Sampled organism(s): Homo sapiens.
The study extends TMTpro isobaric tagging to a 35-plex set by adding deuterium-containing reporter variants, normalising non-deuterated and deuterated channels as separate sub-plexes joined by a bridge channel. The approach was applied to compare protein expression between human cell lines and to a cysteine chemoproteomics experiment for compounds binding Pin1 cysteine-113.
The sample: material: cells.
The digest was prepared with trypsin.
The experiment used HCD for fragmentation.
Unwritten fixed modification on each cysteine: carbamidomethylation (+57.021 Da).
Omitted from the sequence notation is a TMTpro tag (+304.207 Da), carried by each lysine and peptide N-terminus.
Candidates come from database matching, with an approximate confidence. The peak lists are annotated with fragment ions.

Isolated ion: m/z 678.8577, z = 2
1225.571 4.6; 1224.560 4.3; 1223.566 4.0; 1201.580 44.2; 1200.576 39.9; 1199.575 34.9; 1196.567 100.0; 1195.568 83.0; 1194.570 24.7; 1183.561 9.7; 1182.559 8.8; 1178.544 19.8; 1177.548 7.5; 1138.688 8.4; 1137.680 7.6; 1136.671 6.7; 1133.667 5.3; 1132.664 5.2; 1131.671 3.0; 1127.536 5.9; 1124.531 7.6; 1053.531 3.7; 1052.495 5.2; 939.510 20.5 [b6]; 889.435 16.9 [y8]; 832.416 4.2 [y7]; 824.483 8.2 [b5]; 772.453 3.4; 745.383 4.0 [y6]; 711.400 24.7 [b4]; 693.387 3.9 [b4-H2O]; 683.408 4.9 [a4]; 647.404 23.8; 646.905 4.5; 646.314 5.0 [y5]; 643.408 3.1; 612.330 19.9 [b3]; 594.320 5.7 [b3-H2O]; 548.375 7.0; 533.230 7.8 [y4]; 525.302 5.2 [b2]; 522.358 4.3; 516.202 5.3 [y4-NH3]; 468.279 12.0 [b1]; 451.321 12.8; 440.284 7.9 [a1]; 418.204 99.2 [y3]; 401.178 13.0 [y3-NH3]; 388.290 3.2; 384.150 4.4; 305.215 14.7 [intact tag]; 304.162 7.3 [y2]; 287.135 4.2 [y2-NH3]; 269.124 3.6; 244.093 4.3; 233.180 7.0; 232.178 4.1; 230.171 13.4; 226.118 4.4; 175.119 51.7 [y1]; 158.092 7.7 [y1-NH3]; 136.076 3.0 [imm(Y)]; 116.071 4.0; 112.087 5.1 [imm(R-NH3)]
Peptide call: YGSVLDNER - 99%
Mods: only the fixed ones
Calculated mass: 1355.7006 Da
Cleavages seen: 8 of 8
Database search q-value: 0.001
Protein: Ras GTPase-activating-like protein IQGAP1 (IQGAP1, P46940)
Precursor neutral mass: 1355.701 Da
Order not shown by the fragments: none